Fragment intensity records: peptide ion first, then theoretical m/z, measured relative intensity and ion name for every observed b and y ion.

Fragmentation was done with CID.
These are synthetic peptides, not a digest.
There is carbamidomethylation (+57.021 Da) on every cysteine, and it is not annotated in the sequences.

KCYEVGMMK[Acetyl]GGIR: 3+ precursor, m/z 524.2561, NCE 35
175.119 60 y1
286.679 90 y5 2+
288.203 90 y2
289.133 10 b2
340.657 50 b5 2+
345.224 110 y3
352.200 260 y6 2+
369.168 50 b6 2+
402.246 999 y4
417.720 160 y7 2+
434.688 210 b7 2+
446.231 180 y8 2+
452.196 100 b3
495.765 100 y9 2+
500.208 230 b8 2+
572.352 440 y5
581.239 80 b4
585.261 939 b9 2+
613.772 190 b10 2+
642.283 180 b11 2+
680.307 989 b5
698.825 280 b12 2+
703.392 380 y6
721.833 50 y12 2+
737.329 220 b6
834.432 40 y7
868.369 270 b7
891.454 30 y8
999.410 50 b8

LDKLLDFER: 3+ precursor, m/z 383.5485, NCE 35
175.119 20 y1
226.119 60 y3 2+
229.118 40 b2
235.652 20 b4 2+
283.632 40 y4 2+
292.194 30 b5 2+
304.162 80 y2
340.174 30 y5 2+
349.708 140 b6 2+
357.213 20 b3
451.230 160 y3
460.764 300 y7 2+
470.297 50 b4
518.277 999 y8 2+
566.257 140 y4
583.381 30 b5
679.341 20 y5
698.408 20 b6
792.425 30 y6

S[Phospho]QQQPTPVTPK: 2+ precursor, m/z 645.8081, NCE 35
244.166 130 y2
296.064 40 b2
345.213 350 y3
424.123 100 b3
498.280 130 y9 2+
541.334 400 y5
552.181 699 b4
562.309 20 y10 2+
739.435 999 y7
750.282 90 b6
867.493 270 y8
946.403 200 b8
995.552 60 y9
1047.451 130 b9
1144.503 10 b10

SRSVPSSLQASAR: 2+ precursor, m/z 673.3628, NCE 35
244.140 70 b2
246.156 10 y2
331.172 70 b3
333.188 20 y3
404.225 40 y4
407.725 20 b8 2+
430.241 110 b4
458.746 80 y9 2+
471.754 20 b9 2+
507.272 30 b10 2+
508.280 20 y10 2+
527.294 20 b5
532.284 50 y5
586.307 10 b12 2+
614.326 40 b6
629.847 40 y12 2+
645.368 80 y6
701.358 60 b7
732.400 60 y7
814.442 90 b8
819.432 70 y8
916.485 999 y9
942.500 110 b9
1013.537 90 b10
1015.553 140 y10
1100.569 50 b11
1102.585 350 y11
1171.607 120 b12

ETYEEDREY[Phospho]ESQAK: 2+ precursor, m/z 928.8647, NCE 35
346.208 10 y3
433.241 120 y4
467.681 20 y7 2+
523.203 10 b4
545.732 160 y8 2+
562.283 30 y5
603.245 50 y9 2+
648.227 20 b9 2+
652.246 50 b5
712.748 50 b10 2+
756.264 80 b11 2+
767.273 40 b6
805.313 70 y6
813.820 170 y12 2+
820.293 20 b12 2+
855.812 60 b13 2+
864.343 999 y13 2+
1052.417 40 b8
1090.456 110 y8
1205.483 50 y9
1295.446 40 b9
1424.489 100 b10
1639.580 30 b12
1710.617 100 b13

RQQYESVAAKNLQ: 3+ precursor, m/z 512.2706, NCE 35
147.076 30 y1
260.160 10 y2
285.167 20 b2
322.690 200 y6 2+
353.169 60 b5 2+
372.224 110 y7 2+
374.203 50 y3
396.685 80 b6 2+
413.226 40 b3
415.740 60 y8 2+
446.220 509 b7 2+
480.261 50 y9 2+
481.738 999 b8 2+
502.298 200 y4
573.336 619 y5
576.289 30 b4
581.304 80 b10 2+
638.326 110 b11 2+
644.373 889 y6
694.868 859 b12 2+
705.331 90 b5
743.441 10 y7
792.363 140 b6
830.473 40 y8
891.432 110 b7
1033.506 30 b9

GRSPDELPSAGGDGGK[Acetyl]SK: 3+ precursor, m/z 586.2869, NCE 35
234.145 50 y2
301.162 20 b3
317.164 10 y6 2+
321.646 10 b6 2+
345.674 40 y7 2+
374.185 40 y8 2+
378.188 160 b7 2+
398.215 40 b4
404.250 30 y3
409.704 70 y9 2+
426.714 120 b8 2+
461.272 110 y4
470.230 100 b9 2+
501.746 799 y11 2+
505.749 999 b10 2+
513.242 30 b5
518.293 110 y5
534.259 589 b11 2+
558.288 120 y12 2+
562.770 180 b12 2+
620.284 110 b13 2+
622.810 10 y13 2+
633.320 120 y6
642.284 90 b6
648.794 140 b14 2+
677.305 20 b15 2+
690.342 280 y7
728.849 20 y15 2+
747.363 659 y8
755.368 759 b7
762.358 180 b16 2+
772.365 30 y16 2+
805.874 70 b17 2+
818.400 70 y9
905.432 60 y10
939.453 30 b9
1002.485 90 y11
1010.490 20 b10
1067.512 10 b11

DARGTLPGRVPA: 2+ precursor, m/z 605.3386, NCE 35
187.071 20 b2
343.172 20 b3
405.745 30 y8 2+
462.754 140 b9 2+
499.299 10 y5
512.288 100 b10 2+
547.825 999 y11 2+
560.815 130 b11 2+
596.352 180 y6
614.326 20 b6
709.436 10 y7
867.505 70 y9

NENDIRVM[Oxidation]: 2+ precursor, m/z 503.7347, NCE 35
166.053 220 y1
244.093 362 b2
265.122 307 y2
325.171 11 y5 2+
358.136 55 b3
371.678 33 b6 2+
382.192 33 y6 2+
421.223 911 y3
446.713 121 y7 2+
473.163 351 b4
534.307 373 y4
586.247 165 b5
649.334 307 y5
742.348 263 b6
763.377 999 y6
841.416 230 b7
892.419 11 y7